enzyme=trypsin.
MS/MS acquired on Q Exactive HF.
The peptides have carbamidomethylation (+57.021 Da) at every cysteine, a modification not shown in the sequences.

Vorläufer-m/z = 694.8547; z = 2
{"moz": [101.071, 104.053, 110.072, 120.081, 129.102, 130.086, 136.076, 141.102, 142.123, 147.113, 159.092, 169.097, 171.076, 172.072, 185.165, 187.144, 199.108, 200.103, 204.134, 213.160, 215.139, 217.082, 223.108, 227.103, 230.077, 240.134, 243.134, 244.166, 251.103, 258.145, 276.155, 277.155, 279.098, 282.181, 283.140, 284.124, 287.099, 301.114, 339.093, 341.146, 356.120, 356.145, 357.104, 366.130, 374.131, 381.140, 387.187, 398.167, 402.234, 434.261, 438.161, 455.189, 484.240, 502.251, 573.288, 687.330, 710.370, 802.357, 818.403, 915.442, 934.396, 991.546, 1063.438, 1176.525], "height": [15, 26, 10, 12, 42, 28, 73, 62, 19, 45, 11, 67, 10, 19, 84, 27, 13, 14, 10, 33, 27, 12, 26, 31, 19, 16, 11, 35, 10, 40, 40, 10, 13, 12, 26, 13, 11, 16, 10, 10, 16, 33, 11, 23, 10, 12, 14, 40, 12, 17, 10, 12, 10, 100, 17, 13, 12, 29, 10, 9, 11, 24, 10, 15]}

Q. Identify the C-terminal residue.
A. Lysine, written K.

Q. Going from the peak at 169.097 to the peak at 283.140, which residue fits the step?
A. Here the gap is 114.043, a match for asparagine (N) with its residue mass of 114.043.

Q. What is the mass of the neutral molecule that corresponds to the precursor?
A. That works out to 1387.695 Da: (m/z − 1.00728) × 2.

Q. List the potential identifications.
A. {"PANDPALFESTVK": "secure, 99%"}

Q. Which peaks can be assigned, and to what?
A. 120.081 [Imm-F], 129.102 [y1-H2O], 130.086 [y1-NH3], 141.102 [a2], 147.113 [y1], 169.097 [b2], 282.181 [internal PAL], 283.140 [b3], 284.124 [internal DPA], 301.114 [internal AND], 381.140 [b4-NH3], 398.167 [b4], 434.261 [y4], 710.370 [y6], 991.546 [y9]

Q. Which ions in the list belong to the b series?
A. b2, b3 and b4.

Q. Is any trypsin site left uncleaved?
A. None present.

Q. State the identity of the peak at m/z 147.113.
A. Assignment for m/z 147.113: y1, i.e. the last residue (K), charge 1+.

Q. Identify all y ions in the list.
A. y1, y4, y6 and y9.